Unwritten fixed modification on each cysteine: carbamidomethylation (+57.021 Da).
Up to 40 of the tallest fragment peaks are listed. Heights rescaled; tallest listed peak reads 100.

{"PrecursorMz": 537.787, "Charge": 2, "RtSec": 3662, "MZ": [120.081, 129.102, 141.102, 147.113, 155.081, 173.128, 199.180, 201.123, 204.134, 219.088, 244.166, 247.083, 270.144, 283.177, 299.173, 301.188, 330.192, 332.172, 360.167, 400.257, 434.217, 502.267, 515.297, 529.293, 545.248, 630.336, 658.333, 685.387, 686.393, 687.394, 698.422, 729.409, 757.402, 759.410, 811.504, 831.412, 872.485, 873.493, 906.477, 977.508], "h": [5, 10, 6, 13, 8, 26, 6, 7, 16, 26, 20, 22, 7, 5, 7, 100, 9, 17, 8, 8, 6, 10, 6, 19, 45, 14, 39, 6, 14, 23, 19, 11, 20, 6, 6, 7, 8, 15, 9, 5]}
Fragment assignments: 147.113 -> y1, 244.166 -> y2, 759.410 -> y7, 906.477 -> y8, 502.267 -> y9^2, 831.412 -> b8, 129.102 -> y1-18, 141.102 -> a2, 120.081 -> imm F
Suggested sequence: APFGTM[Oxidation]PLPK
Estimated confidence: very likely, 90%
Mods: oxidation on M6; Formula: C50H79N11O13S; Calculated monoisotopic mass: 1073.5580 Da; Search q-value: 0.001; Precursor neutral mass: 1073.559 Da; Order taken from the database: G4-L8

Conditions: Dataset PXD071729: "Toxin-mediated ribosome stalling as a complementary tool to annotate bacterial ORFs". Taxonomy: Mycobacterium tuberculosis H37Rv. The proteins were cleaved with trypsin. Mass spectrometer: Orbitrap Eclipse.